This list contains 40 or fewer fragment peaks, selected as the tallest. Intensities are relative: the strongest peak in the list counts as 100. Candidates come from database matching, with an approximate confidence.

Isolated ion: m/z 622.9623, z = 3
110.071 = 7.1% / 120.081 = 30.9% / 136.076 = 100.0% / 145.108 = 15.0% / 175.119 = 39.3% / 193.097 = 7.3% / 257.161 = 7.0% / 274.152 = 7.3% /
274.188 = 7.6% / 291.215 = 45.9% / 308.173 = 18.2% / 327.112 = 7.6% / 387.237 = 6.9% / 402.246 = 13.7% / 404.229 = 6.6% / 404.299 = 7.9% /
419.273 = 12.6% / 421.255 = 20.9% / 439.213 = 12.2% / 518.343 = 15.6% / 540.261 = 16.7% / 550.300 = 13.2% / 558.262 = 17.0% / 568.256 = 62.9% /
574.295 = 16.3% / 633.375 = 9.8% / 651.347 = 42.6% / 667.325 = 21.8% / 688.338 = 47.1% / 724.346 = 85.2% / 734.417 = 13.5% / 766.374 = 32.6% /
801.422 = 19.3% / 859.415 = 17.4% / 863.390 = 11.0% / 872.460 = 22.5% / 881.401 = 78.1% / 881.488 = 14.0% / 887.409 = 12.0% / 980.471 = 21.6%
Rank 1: [iTRAQ4plex]-YMEVGYVDDTEFVR
Assignment confidence: 99%
Modifications: an iTRAQ 4-plex tag on the N-terminus
Elemental formula: C81[13C]3H123N18[15N]O27S
Calculated monoisotopic mass: 1865.8628 Da
Mass error: +1.2 ppm
Share of listed intensity explained: 70%
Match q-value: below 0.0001
Explained peaks: 175.119 -> y1, 274.188 -> y2, 421.255 -> y3, 550.300 -> y4, 651.347 -> y5, 766.374 -> y6, 881.401 -> y7, 980.471 -> y8, 308.173 -> b1, 439.213 -> b2, 568.256 -> b3, 667.325 -> b4, 724.346 -> b5, 887.409 -> b6, 257.161 -> y2-NH3, 404.229 -> y3-NH3, 863.390 -> y7-H2O, 540.261 -> a3, 859.415 -> a6, 120.081 -> imm F, 136.076 -> imm Y, 145.108 -> tag ion

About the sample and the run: The sample was taken from Mus musculus. Experimental condition: material: sperm; itraq mix: Cmtm4 knockout and wild type. Enzymatic digestion was performed using trypsin. The peptides were measured on Q Exactive.